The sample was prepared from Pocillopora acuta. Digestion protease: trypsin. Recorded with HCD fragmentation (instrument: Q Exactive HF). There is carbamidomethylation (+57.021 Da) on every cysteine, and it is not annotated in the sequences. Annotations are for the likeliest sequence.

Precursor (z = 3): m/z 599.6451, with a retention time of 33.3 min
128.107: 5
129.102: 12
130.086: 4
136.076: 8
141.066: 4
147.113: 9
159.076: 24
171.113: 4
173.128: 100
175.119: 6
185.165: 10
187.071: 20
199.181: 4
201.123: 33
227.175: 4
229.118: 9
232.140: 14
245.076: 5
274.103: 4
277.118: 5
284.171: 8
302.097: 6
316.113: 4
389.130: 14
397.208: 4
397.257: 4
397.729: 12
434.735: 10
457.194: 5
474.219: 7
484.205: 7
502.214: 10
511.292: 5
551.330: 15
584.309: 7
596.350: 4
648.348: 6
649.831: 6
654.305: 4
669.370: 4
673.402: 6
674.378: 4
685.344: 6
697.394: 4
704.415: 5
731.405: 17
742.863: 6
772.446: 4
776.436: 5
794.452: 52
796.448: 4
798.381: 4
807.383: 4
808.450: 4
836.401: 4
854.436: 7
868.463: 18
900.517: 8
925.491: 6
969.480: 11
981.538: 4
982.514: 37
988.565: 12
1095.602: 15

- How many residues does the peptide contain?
  Peptide length = 17 residues.

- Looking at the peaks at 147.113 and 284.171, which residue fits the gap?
  The residue matching the gap of 137.058 is histidine (H), residue mass 137.059.

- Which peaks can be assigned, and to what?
  147.113 y(1)+, 284.171 y(2)+, 397.257 y(3)+, 596.350 y(5)+, 697.394 y(6)+, 794.452 y(7)+, 397.729 y(7)++, 925.491 y(8)+, 982.514 y(9)+, 1095.602 y(10)+, 201.123 b(2)+, 474.219 b(5)+, 129.102 y(1)-H2O+, 130.086 y(1)-NH3+, 776.436 y(7)-H2O+, 173.128 a(2)+, 159.076 int. GE-CO, 171.113 int. LG, 187.071 int. GE, 199.181 int. LL-CO, 227.175 int. LL, 229.118 int. DL, 245.076 int. ED, 274.103 int. SGE, 302.097 int. GED, 389.130 int. SGED, 648.348 int. PTAQLH

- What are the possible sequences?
  SISGEDLLGMPTAQLHK [99%]

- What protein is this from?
  VWFA domain-containing protein (pdam_00014940, A0A3M6US32, Pocillopora damicornis), residues 193 to 209 (other genes whose proteins hold it: 1).